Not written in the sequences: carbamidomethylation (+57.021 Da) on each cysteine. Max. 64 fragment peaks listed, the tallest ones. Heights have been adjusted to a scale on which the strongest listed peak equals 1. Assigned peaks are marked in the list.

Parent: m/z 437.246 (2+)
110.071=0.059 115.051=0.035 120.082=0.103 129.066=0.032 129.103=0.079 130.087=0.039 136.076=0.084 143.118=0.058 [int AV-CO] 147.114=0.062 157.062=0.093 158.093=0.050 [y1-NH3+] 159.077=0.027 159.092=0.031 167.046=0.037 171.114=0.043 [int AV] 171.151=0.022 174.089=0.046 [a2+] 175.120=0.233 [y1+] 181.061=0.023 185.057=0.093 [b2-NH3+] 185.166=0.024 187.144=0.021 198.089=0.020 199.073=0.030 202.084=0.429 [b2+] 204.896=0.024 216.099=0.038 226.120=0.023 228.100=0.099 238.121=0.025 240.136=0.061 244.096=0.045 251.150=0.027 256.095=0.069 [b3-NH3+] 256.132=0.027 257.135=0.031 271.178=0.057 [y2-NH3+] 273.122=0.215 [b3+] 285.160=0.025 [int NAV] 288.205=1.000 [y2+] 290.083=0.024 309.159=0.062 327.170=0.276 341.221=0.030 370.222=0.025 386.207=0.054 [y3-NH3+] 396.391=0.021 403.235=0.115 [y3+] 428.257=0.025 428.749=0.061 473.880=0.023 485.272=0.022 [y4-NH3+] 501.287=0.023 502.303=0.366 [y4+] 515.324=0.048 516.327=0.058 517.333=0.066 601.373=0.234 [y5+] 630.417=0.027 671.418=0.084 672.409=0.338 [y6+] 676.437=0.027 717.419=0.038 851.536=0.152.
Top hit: SNAVVDLR
P(correct): 99%
Modifications: none
Formula: C36H64N12O13
Explained intensity: 60%
Measured neutral mass: 872.477 Da

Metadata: The protease used was trypsin. Instrument: Orbitrap Fusion Lumos; fragmentation: HCD.